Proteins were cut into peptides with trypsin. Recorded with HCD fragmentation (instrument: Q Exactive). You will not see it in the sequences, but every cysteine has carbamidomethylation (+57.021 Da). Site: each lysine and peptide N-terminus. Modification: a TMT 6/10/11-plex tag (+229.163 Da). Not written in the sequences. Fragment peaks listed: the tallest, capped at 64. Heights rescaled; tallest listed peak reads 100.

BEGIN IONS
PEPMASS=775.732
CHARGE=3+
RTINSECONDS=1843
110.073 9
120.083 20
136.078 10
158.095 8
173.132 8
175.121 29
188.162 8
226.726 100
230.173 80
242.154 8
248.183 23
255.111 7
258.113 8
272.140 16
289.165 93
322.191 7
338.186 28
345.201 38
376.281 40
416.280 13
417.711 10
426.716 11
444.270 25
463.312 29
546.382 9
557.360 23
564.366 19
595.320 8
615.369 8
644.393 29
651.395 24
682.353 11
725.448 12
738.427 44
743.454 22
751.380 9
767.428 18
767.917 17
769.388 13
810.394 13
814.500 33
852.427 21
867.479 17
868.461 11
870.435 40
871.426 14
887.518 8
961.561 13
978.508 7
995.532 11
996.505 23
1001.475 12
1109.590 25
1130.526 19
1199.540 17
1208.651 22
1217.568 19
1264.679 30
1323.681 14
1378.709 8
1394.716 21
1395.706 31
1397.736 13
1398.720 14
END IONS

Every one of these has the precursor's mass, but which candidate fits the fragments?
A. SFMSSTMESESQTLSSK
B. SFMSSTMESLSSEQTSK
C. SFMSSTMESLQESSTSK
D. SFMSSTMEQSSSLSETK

Option C: SFMSSTMESLQESSTSK. Matching the b and y ions to the spectrum gives 9 for A, 11 for B, 14 for C and 7 for D.

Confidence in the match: 99%
What each peak is: 120.08 imm F, 230.17 intact tag, 376.28 y1+, 463.31 y2+, 564.37 y3+, 595.32 b3+, 651.40 y4+, 682.35 b4+, 738.43 y5+, 751.38 b5-H2O+, 769.39 b5+, 852.43 b6-H2O+, 867.48 y6+, 870.44 b6+, 871.43 b6+ isotope, 978.51 y7-NH3+, 995.53 y7+, 1001.48 b7+, 1130.53 b8+, 1199.54 b9-H2O+, 1217.57 b9+